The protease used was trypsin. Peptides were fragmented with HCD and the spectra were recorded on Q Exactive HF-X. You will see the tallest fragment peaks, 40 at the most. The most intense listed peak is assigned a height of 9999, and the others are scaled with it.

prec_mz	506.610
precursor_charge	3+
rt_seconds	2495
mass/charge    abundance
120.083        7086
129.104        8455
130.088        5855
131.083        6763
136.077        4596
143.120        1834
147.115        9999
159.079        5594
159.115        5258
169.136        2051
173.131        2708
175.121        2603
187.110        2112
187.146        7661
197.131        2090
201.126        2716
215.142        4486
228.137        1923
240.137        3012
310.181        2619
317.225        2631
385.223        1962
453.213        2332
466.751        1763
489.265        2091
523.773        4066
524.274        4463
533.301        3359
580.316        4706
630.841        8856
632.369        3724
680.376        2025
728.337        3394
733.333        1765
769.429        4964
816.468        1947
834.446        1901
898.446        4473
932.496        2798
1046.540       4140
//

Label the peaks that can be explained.
y1-H2O = 129.10, y1-NH3 = 130.09, a2 = 131.08, Y immonium = 136.08, y1 = 147.12, b2 = 159.08, y3²⁺ = 159.12, int(VT-CO) = 173.13, int(SV) = 187.11, int(TL-CO) = 187.15, int(TL-H2O) = 197.13, int(VT) = 201.13, int(TL) = 215.14, int(LN) = 228.14, b3-H2O = 240.14, y3 = 317.23, y7²⁺ = 385.22, int(HVTD) = 453.21, y8²⁺ = 466.75, y9²⁺ = 523.77, y9²⁺ isotope = 524.27, y5 = 533.30, y10²⁺ = 580.32, y11²⁺ = 630.84, y6 = 632.37, y12²⁺ = 680.38, y7 = 769.43, y8 = 932.50, y9 = 1046.54

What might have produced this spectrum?
ASVTLNYHVTDAVK
P(correct): 99%

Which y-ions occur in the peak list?
y1, y3, y5, y6, y7, y8, y9, y10, y11 and y12.

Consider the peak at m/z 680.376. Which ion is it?
The peak at m/z 680.376 is the ion y12²⁺, which here means the last 12 residues (VTLNYHVTDAVK), charge 2+.